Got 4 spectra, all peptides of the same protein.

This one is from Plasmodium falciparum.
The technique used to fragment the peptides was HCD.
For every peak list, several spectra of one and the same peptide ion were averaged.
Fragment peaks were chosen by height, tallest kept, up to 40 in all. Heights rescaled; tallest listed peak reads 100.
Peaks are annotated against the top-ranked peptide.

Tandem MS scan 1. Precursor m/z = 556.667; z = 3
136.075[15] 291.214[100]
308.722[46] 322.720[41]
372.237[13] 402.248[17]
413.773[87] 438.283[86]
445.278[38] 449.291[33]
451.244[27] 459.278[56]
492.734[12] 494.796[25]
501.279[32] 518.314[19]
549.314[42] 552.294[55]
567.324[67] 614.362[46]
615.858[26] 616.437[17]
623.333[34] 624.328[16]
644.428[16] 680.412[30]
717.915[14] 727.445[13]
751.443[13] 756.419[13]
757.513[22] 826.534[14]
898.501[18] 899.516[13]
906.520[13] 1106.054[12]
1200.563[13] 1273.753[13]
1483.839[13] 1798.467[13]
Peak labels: y1 291.214 | y2 438.283 | y3 567.324 | y4 680.412 | y5 751.443 | b4 644.428 | b4(2+) 322.720 | b5 757.513 | b6(2+) 459.278 | b7(2+) 494.796 | b9(2+) 615.858 | y3-18 549.314 | a4 616.437
Leading candidate: (itraq4)-GK(itraq4)GLLC(cam)AIEFK(itraq4) [0.99]

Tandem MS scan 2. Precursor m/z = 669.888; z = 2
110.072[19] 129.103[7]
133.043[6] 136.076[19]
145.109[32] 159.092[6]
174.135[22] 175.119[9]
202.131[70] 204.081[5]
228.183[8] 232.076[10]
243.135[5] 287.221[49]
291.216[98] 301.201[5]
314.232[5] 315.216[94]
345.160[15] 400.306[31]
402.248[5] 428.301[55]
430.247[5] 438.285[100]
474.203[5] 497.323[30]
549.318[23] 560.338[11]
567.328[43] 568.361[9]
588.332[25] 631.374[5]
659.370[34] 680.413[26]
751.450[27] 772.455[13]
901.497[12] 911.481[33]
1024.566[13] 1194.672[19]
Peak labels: y1 291.216 | y2 438.285 | y3 567.328 | y4 680.413 | y5 751.450 | y6 911.481 | y7 1024.566 | b1 202.131 | b2 315.216 | b3 428.301 | b4 588.332 | b5 659.370 | b6 772.455 | b7 901.497 | y3-18 549.318 | a1 174.135 | a2 287.221 | a3 400.306 | a4 560.338 | a5 631.374 | internal-C(cam)A-28 204.081 | internal-C(cam)A 232.076 | internal-IE 243.135 | internal-LC(cam)A 345.160 | internal-C(cam)AIE 474.203 | immonium C(cam) 133.043 | intact tag 145.109
Leading candidate: (itraq4)-GLLC(cam)AIEFK(itraq4) [0.99]

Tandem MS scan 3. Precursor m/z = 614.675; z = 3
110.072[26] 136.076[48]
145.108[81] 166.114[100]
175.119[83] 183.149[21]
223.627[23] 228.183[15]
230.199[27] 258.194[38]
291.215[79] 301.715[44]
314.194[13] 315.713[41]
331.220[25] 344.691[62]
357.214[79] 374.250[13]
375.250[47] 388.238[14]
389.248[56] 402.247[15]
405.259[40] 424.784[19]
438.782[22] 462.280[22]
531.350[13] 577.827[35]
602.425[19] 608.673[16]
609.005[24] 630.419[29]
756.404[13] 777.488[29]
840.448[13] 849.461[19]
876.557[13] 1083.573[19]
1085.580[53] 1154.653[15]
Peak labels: y1 175.119 | y2 331.220 | y2(2+) 166.114 | y3(2+) 223.627 | y5(2+) 344.691 | b3 531.350 | b4 630.419 | b4(2+) 315.713 | b5 777.488 | b5(2+) 389.248 | b6 876.557 | b6(2+) 438.782 | b8 1154.653 | b8(2+) 577.827 | b11(2+) 756.404 | y2-17 314.194 | a4 602.425 | p-18(3+) 608.673 | p-17(3+) 609.005 | immonium Y 136.076 | intact tag 145.108
Leading candidate: (itraq4)-GK(itraq4)GVFVYDIEDRR [0.99]

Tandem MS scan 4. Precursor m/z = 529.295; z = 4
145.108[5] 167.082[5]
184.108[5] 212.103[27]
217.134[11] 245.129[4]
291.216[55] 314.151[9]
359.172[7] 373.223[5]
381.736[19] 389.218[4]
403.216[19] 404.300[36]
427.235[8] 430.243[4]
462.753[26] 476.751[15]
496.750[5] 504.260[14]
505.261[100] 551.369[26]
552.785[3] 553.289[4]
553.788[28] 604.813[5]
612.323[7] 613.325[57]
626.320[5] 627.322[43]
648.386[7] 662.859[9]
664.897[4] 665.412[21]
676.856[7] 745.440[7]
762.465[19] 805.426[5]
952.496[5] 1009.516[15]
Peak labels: y1 291.216 | y2 404.300 | y3 551.369 | y4 665.412 | y5 762.465 | y5(2+) 381.736 | b4 805.426 | b4(2+) 403.216 | b5 952.496 | b5(2+) 476.751 | b6 1009.516 | b6(2+) 505.261 | b7(2+) 553.788 | b8(2+) 627.322 | b9(2+) 676.856 | y4-17 648.386 | y5-17 745.440 | y5-17(2+) 373.223 | b6-17(2+) 496.750 | internal-PN-28 184.108 | internal-PN 212.103 | internal-PF-28 217.134 | internal-PF 245.129 | internal-PNF 359.172 | intact tag 145.108
Leading candidate: (itraq4)-C(cam)K(itraq4)NNFGPFVPNFLK(itraq4) [0.99]

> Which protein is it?
Ornithine aminotransferase (OAT, Q6LFH8).

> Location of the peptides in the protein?
GKGVFVYDIEDRR (35-47), CKNNFGPFVPNFLK (163-176), GKGLLCAIEFK (345-355), GLLCAIEFK (347-355).

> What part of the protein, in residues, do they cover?
Residue count: 38 covered of 414 total (9%).